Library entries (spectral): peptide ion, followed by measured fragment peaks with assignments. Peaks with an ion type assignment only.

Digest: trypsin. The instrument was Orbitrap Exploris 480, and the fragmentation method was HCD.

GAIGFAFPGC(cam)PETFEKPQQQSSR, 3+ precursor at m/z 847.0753
101.071;1 (a2)
120.081;6 (immonium F)
129.066;1 (b2)
175.120;1 (y1)
177.102;1 (internal-GF-CO)
191.118;1 (internal-FA-CO)
205.097;3 (internal-GF)
219.112;2 (internal-FA)
242.150;4 (b3)
271.176;2 (a4)
276.134;9 (internal-GFA)
299.171;6 (b4)
302.149;2 (internal-FPG)
315.112;6 (internal-PGC(cam))
318.180;2 (internal-IGF)
349.183;1 (y3)
389.219;2 (internal-AIGF)
418.245;5 (a5)
423.200;2 (internal-GFAF)
446.240;3 (b5)
462.180;2 (internal-FPGC(cam))
477.240;1 (y4)
489.282;5 (a6)
499.264;1 (b6-H2O)
517.277;7 (b6)
541.206;2 (internal-PGC(cam)PE)
605.298;1 (y5)
636.352;3 (a7)
646.336;2 (b7-H2O)
664.347;3 (b7)
732.355;1 (internal-PETFEK)
781.385;12 (y13²⁺)
830.412;17 (y7)
841.405;1 (precursor-NH3³⁺)
861.400;3 (y14²⁺)
889.911;7 (y15²⁺)
929.434;2 (y16-H2O²⁺)
929.927;5 (y16-NH3²⁺)
938.438;100 (y16²⁺)
958.506;5 (y8)
1002.966;1 (y17-H2O²⁺)
1003.463;3 (y17-NH3²⁺)
1011.973;33 (y17²⁺)
1047.493;21 (y18²⁺)
1087.550;3 (y9)
1121.031;6 (y19²⁺)
1149.538;13 (y20²⁺)
1234.623;3 (y10)
1335.668;3 (y11)
1561.763;8 (y13)
1875.879;1 (y16)
Chance of being right: 0.99